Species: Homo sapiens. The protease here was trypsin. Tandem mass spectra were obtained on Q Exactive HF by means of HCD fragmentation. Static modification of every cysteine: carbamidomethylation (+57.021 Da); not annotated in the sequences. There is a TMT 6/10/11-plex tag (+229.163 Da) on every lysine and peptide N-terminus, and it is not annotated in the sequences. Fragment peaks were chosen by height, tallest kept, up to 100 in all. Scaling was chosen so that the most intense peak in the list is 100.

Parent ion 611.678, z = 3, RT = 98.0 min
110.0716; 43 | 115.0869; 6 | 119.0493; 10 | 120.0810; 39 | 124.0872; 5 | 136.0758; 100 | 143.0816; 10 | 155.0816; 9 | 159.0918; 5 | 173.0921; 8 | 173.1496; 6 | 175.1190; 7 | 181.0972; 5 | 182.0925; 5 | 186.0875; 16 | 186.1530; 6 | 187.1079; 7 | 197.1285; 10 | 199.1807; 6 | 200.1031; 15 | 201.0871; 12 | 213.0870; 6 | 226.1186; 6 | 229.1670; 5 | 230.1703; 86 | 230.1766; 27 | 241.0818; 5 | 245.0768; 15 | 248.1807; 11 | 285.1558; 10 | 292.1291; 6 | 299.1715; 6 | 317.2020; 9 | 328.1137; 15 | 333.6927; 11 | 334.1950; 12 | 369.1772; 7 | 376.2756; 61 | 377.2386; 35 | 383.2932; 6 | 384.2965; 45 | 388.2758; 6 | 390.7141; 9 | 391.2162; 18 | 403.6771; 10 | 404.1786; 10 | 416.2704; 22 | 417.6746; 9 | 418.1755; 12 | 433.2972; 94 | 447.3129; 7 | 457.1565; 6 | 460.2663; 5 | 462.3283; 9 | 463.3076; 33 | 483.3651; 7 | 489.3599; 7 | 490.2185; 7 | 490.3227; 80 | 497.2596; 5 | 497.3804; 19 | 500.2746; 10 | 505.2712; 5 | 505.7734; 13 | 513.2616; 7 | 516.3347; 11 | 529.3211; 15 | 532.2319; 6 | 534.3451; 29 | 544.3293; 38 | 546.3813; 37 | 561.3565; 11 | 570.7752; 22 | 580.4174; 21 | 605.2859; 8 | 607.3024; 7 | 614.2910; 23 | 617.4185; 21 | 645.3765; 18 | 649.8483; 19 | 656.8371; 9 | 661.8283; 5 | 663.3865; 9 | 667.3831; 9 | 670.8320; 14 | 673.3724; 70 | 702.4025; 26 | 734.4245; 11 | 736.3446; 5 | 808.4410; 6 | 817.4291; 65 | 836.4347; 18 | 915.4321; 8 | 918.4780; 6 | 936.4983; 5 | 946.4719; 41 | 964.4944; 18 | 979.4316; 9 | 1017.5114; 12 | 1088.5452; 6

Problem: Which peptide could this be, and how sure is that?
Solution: FLPDDEAAQALGK - 0.99

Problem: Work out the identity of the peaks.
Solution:
y1 376.28
y2 433.30
y3 546.38
y4 617.42
b1 377.24
b2 490.32
b4 702.40
b5 817.43
b6 946.47
b7 1017.51
b8 1088.55
y2-NH3 416.27
a2 462.33
a6 918.48
int(PDD) 328.11
int(PDDE) 457.16
imm. F 120.08
tag ion 230.17

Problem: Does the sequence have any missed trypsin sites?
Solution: Zero missed sites.

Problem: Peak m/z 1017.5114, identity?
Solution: The ion b7 accounts for m/z 1017.5114: the first 7 residues (FLPDDEA), charge 1+.

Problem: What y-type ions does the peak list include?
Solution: y1, y2, y3 and y4.

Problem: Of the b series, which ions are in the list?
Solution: b1, b2, b4, b5, b6, b7 and b8.